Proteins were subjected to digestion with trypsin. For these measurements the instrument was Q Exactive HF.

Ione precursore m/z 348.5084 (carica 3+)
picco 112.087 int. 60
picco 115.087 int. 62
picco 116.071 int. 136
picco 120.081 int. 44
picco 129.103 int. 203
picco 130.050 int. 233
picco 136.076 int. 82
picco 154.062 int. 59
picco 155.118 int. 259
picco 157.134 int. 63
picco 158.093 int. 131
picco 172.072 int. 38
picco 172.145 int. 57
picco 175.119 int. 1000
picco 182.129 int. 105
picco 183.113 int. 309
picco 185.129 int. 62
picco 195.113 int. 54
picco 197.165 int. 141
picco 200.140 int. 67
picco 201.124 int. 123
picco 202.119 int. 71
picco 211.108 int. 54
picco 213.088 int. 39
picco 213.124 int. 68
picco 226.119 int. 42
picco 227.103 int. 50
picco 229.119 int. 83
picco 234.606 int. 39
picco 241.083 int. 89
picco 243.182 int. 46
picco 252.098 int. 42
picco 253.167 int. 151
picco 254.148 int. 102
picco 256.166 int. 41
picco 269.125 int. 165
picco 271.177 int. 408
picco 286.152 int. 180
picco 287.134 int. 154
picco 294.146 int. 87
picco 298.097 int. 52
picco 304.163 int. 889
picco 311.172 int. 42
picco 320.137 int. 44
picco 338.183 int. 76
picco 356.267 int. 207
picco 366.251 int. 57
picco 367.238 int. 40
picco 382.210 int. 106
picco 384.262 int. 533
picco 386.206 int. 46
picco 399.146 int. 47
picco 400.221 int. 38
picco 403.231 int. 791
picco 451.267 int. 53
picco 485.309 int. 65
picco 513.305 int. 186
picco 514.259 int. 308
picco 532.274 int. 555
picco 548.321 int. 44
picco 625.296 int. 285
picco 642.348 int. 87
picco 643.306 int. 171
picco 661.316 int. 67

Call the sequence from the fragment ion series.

The 3+ precursor ion, m/z 348.5084, has neutral mass 1042.503 Da.

The y series goes from the C-terminus, and its starting value is water plus a proton (19.018):
y1 175.119: +156.101 = R
y2 304.163: +129.044 = E
y3 403.231: +99.068 = V
y4 532.274: +129.043 = E
y5 661.316: +129.042 = E
Last y ion to MH+: 382.19 = a gap, left open

That gives (382.19 Da)EEVER; these steps do not settle the rest.

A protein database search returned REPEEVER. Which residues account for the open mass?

The gap of 382.19 is REP, calculated 382.196.
Its calculated mass is 1042.504 Da, and the precursor gives 1042.503.

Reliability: secure
Peak assignments:
112.087 → immonium R-NH3
158.093 → y1-NH3
175.119 → y1
201.124 → internal-EV-CO
202.119 → y3^2
211.108 → internal-EV-H2O
227.103 → internal-EP
229.119 → internal-EV
269.125 → b2-NH3
286.152 → b2
287.134 → y2-NH3
304.163 → y2
386.206 → y3-NH3
403.231 → y3
514.259 → y4-H2O
532.274 → y4
643.306 → y5-H2O
661.316 → y5